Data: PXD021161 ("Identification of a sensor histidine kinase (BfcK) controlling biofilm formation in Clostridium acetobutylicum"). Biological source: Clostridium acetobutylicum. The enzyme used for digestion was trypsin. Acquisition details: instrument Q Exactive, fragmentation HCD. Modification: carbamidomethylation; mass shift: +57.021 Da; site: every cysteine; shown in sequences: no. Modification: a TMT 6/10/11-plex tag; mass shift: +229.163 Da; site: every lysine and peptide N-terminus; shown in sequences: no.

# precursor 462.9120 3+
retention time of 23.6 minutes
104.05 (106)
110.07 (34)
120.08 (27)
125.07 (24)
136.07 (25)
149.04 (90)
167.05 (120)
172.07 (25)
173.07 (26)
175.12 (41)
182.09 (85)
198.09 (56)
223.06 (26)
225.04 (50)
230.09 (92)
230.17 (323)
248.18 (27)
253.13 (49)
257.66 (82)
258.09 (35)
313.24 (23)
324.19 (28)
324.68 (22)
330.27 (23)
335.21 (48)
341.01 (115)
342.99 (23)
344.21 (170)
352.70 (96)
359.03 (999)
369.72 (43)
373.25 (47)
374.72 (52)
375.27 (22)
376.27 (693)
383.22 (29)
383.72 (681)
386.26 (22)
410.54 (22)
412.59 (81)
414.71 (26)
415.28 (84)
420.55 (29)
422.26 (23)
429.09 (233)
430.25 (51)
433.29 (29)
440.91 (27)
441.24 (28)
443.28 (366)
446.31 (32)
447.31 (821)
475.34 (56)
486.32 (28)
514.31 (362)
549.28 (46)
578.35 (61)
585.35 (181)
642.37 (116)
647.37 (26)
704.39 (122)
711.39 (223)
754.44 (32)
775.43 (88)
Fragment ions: {"376.27": "y1", "447.31": "y2", "578.35": "y3", "344.21": "b1", "443.28": "b2", "514.31": "b3", "585.35": "b4", "642.37": "b5", "647.37": "y4-H3PO4", "324.19": "y4-H3PO4++", "704.39": "y5-H3PO4", "352.70": "y5-H3PO4++", "775.43": "y6-H3PO4", "711.39": "b6-H3PO4", "415.28": "a2", "486.32": "a3", "430.25": "precursor-H3PO4+++", "104.05": "imm. M", "230.17": "tag ion"}
Matches:
  NVAAGS(+79.97)MAK	99%
Elemental formula: C50[13C]8H102N13[15N]2O19PS
Calculated monoisotopic mass: 1385.7144 Da
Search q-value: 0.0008
Species: Clostridium acetobutylicum